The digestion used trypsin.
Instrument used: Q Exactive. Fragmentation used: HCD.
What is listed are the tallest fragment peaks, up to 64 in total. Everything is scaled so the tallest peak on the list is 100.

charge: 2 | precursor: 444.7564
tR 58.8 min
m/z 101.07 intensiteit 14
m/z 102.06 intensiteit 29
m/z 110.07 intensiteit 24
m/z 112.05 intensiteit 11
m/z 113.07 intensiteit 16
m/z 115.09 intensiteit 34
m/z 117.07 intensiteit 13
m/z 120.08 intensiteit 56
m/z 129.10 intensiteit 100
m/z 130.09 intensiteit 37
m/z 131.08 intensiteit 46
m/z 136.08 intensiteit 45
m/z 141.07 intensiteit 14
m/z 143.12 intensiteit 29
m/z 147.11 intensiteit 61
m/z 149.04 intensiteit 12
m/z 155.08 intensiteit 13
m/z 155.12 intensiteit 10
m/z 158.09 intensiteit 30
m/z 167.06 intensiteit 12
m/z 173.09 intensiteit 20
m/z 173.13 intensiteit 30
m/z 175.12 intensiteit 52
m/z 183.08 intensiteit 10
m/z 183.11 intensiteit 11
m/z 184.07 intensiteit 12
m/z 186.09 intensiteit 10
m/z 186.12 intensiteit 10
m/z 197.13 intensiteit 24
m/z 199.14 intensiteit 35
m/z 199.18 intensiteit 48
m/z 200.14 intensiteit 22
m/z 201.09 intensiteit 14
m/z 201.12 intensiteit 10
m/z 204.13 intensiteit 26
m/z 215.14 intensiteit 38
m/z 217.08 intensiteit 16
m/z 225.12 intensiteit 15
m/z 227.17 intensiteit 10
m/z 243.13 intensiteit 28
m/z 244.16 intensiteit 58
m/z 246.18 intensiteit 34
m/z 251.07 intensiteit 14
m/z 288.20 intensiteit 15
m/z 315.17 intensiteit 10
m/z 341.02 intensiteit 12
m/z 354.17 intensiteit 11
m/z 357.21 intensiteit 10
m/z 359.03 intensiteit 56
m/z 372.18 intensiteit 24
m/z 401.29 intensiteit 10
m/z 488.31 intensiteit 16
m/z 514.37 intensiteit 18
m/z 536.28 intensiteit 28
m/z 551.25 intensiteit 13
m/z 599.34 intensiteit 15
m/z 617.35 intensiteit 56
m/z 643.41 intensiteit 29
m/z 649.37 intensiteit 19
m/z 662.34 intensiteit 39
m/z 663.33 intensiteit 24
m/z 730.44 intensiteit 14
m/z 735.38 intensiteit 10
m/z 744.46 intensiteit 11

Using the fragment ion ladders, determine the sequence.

A neutral mass of 887.498 Da follows from the precursor at m/z 444.7564 with charge 2+.

The y series is read from the C-terminus and starts from water plus a proton (19.018):
y1 147.11: +128.09 = K
y2 246.18: +99.07 = V
y4 488.31: +242.13 = possibly E + L/I, or K + N (order not shown)
y5 617.35: +129.04 = E
y6 730.44: +113.09 = L/I
The whole peptide (MH+) lies 158.07 above the last y ion, matching T with the terminal +57.02

So far the sequence reads (cam)-TLE[242.13 Da]VK, with masses in place of the unread parts. Read L as L or I.

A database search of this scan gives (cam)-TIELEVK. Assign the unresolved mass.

Gap 242.13 -> LE (242.127)
The peptide's calculated mass is 887.496 Da.

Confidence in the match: very likely, 85%
Fragment assignments: imm E 102.06; y1-H2O 129.10; y1-NH3 130.09; a1 131.08; y1 147.11; a2 244.16; y2 246.18; internal ELE-H2O 354.17; y3-H2O 357.21; internal ELE 372.18; y4 488.31; y5-H2O 599.34; y5 617.35; y6 730.44